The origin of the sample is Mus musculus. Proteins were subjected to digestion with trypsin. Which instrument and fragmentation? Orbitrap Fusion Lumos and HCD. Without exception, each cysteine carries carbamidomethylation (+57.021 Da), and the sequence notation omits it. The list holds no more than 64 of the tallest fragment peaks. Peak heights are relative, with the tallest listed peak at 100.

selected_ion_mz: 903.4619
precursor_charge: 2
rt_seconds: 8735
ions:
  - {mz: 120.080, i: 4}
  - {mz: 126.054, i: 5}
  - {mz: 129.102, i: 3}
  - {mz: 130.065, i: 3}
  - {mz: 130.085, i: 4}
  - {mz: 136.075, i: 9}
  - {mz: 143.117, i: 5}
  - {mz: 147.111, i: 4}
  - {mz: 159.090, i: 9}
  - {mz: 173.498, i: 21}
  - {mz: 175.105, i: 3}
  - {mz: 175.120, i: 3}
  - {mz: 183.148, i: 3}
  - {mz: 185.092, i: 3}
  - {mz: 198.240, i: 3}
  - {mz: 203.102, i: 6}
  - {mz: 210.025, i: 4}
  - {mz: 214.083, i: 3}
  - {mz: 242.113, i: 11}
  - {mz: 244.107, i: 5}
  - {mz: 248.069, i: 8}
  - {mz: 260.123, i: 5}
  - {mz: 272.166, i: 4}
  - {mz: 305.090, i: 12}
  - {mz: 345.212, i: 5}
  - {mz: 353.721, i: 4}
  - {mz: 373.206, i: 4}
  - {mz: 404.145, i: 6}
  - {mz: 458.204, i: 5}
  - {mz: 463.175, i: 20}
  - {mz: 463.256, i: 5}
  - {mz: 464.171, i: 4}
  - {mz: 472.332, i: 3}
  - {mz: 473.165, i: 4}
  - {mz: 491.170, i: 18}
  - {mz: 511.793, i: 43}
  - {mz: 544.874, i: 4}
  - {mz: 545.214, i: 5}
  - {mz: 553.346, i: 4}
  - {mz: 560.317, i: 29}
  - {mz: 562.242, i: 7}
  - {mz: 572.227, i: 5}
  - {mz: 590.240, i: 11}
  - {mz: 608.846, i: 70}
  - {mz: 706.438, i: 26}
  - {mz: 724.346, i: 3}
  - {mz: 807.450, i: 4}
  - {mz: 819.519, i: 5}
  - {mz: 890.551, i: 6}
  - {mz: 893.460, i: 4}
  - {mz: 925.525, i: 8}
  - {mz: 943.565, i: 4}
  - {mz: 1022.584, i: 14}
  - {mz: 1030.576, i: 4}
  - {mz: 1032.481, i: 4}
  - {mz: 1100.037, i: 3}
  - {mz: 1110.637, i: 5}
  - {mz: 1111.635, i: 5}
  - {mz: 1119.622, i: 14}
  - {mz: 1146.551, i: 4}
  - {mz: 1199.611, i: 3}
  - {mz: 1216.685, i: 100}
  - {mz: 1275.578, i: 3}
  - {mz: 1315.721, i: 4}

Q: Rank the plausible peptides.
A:
1) SCGWVPPPPGFAPLAPR 99%

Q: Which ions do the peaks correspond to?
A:
mz,ion
120.08,immonium F
159.09,immonium W
175.12,y1
244.11,internal GW
248.07,b2
272.17,y2
305.09,b3
463.18,a4
473.17,b4-H2O
491.17,b4
511.79,y10++
553.35,y5
560.32,y11++
562.24,a5
572.23,b5-H2O
590.24,b5
608.85,y12++
925.53,y9
1022.58,y10
1119.62,y11
1216.69,y12